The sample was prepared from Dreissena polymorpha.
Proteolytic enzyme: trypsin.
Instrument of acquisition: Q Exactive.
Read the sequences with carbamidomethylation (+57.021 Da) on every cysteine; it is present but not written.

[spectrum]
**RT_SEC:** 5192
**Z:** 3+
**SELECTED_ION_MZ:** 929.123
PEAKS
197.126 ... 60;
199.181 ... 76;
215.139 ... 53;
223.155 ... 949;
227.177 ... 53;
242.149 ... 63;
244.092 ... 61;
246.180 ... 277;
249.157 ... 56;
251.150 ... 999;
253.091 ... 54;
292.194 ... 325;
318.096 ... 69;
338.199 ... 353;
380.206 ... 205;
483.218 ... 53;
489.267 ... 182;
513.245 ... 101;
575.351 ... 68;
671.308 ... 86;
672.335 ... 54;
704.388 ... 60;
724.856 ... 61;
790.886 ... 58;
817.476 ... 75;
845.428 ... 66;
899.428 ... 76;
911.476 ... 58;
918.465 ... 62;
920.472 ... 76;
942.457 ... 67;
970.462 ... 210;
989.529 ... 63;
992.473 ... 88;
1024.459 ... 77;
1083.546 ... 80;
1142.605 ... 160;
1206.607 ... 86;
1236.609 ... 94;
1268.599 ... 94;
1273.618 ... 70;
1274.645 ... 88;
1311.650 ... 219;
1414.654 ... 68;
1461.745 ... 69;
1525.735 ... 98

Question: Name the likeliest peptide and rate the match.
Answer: HLFDGTIDAIIDHMTLM[+15.9949]LQDQDVK (0.98)

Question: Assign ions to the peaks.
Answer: y2 = 246.180 | y4 = 489.267 | y7 = 845.428 | y8 = 992.473 | y10 = 1206.607 | b2 = 251.150 | b4 = 513.245 | b6 = 671.308 | b8 = 899.428 | b9 = 970.462 | b10 = 1083.546 | b12 = 1311.650 | b13^2 = 724.856 | y10-CH4SO = 1142.605 | y13-CH4SO = 1525.735 | b3-H2O = 380.206 | a2 = 223.155 | int. TI-H2O = 197.126 | int. II-CO = 199.181 | int. TI = 215.139 | int. II = 227.177 | int. LQ = 242.149 | int. QD = 244.092 | int. DH = 253.091

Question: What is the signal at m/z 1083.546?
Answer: The ion b10 gives the peak at m/z 1083.546; it corresponds to the first 10 residues (HLFDGTIDAI), charge 1+.

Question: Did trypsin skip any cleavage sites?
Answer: None.

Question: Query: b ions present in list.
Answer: b2, b4, b6, b8, b9, b10, b12 and b13.